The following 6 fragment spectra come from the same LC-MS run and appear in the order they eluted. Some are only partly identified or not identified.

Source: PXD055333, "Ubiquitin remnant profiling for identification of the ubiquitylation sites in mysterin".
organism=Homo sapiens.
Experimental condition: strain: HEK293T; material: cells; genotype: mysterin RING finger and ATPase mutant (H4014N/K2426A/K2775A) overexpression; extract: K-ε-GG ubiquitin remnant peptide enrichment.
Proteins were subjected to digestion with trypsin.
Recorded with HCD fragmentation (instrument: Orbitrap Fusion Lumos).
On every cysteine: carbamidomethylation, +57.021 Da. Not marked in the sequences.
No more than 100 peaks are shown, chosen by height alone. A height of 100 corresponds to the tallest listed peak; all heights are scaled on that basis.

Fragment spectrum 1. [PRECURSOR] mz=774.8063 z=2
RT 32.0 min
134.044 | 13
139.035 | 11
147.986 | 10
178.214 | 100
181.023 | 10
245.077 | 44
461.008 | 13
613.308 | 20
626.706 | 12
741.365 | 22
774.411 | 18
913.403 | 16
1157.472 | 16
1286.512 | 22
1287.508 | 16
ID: K(+114.04)GQGGAGAGDDEEED
Posterior probability: 0.90
Also possible: none in contention
Mass error: +0.6 ppm; Source protein: Small ribosomal subunit protein uS4 (RPS9, P46781); Observed mass: 1547.598 Da
Identified fragments: 134.044 [y1], 613.308 [b6], 741.365 [b8], 913.403 [b10], 1157.472 [b12], 1286.512 [b13], 245.077 [y2-H2O], 1287.508 [b13 isotope]

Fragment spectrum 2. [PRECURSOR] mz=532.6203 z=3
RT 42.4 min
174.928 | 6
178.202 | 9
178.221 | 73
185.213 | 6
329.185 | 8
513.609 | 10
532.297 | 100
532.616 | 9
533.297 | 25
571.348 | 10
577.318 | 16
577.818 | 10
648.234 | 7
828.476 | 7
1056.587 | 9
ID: K(+114.04)EAPPMEKPEVVK
Posterior probability: 0.90
Also possible: none in contention
Mass error: +0.1 ppm; Source protein: Small ribosomal subunit protein uS19 (RPS15, P62841); Observed mass: 1594.839 Da
Identified fragments: 571.348 [y5], 828.476 [y7], 1056.587 [y9], 577.318 [y10 2+], 577.818 [y10 2+ isotope]

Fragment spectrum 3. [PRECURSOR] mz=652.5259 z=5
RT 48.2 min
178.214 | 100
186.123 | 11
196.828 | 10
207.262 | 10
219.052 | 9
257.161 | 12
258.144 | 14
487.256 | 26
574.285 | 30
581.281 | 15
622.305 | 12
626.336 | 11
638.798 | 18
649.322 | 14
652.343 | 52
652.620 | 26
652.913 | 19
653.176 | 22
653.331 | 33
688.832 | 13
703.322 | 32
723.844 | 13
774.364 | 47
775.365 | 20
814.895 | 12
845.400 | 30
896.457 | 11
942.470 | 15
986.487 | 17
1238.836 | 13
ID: KESKEEETSIDVAGKPNEVTK(+114.04)AAESPDQK
Posterior probability: 0.85
Also possible: none in contention
Mass error: +1.0 ppm; Source protein: Monocarboxylate transporter 1 (SLC16A1, P53985); Observed mass: 3257.593 Da
Identified fragments: 487.256 [y4], 574.285 [y5], 703.322 [y6], 774.364 [y7], 845.400 [y8], 942.470 [y17 2+], 258.144 [b2], 581.281 [b10 2+], 638.798 [b11 2+], 723.844 [b13 2+], 986.487 [b18 2+], 257.161 [y2-H2O], 186.123 [internal GK], 775.365 [y7 isotope]

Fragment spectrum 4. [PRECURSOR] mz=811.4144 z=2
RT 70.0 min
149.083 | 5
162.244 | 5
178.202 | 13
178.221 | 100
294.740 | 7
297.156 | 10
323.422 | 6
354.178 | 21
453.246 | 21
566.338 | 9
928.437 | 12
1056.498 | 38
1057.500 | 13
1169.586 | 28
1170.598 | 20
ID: (-17.03)-QK(+114.04)VIGAGEFGEVYK
Posterior probability: 0.90
Also possible: none in contention
Mass error: -0.3 ppm; Source protein: Ephrin type-A receptor 2 (EPHA2, P29317); Observed mass: 1620.814 Da
Identified fragments: 928.437 [y8], 1056.498 [y10], 1169.586 [y11], 354.178 [b2], 453.246 [b3], 1057.500 [y10 isotope], 1170.598 [y11 isotope]

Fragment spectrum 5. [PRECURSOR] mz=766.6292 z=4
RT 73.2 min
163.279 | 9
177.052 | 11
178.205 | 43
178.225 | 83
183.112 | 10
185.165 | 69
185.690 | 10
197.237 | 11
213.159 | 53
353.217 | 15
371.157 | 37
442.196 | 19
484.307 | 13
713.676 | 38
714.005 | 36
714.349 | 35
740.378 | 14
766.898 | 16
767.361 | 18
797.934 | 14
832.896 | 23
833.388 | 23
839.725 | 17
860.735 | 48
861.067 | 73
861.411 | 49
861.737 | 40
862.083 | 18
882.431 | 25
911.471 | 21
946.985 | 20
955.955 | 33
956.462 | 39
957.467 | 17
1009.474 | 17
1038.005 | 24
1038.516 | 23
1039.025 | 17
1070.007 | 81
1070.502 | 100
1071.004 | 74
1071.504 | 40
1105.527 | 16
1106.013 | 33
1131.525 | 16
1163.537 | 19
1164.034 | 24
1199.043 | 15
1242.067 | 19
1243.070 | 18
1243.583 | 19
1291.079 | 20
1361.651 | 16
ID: VIISAPSADAPMFVM(+15.99)GVNHEK(+114.04)YDNSLK
Posterior probability: 0.60
Also possible: VIISAPSADAPMFVM(+15.99)GVNHEKYDNSLK(+114.04) 0.30
Source protein: Glyceraldehyde-3-phosphate dehydrogenase (GAPDH, P04406); Observed mass: 3062.488 Da
Identified fragments for the first candidate: 1361.651 [y10], 832.896 [y13 2+], 882.431 [y14 2+], 955.955 [y15 2+], 1070.007 [y17 2+], 713.676 [y17 3+], 1105.527 [y18 2+], 1242.067 [y21 2+], 860.735 [y22 3+], 213.159 [b2], 484.307 [b5], 1038.005 [y17-CH4SO 2+], 185.165 [a2], 371.157 [internal PSAD], 442.196 [internal PSADA], 714.005 [y17 3+ isotope], 861.067 [y22 3+ isotope], 956.462 [y15 2+ isotope], 1070.502 [y17 2+ isotope], 1071.004 [y17 2+ 2nd isotope], 1071.504 [y17 2+ 3rd isotope]

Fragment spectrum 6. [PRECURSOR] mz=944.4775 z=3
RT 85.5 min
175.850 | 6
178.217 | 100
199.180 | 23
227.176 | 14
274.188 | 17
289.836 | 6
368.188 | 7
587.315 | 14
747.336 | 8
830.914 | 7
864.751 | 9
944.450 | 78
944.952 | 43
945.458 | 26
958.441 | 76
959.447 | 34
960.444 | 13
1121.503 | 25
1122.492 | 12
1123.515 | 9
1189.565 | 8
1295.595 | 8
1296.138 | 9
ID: LLLDNTQIMNALQK(+114.04)YPNCPTDVR
Posterior probability: 0.90
Also possible: none in contention
Mass error: +0.0 ppm; Source protein: Origin recognition complex subunit 4 (ORC4, O43929); Observed mass: 2830.411 Da
Identified fragments: 274.188 [y2], 587.315 [y5], 958.441 [y8], 1121.503 [y9], 227.176 [b2], 199.180 [a2], 959.447 [y8 isotope], 960.444 [y8 2nd isotope]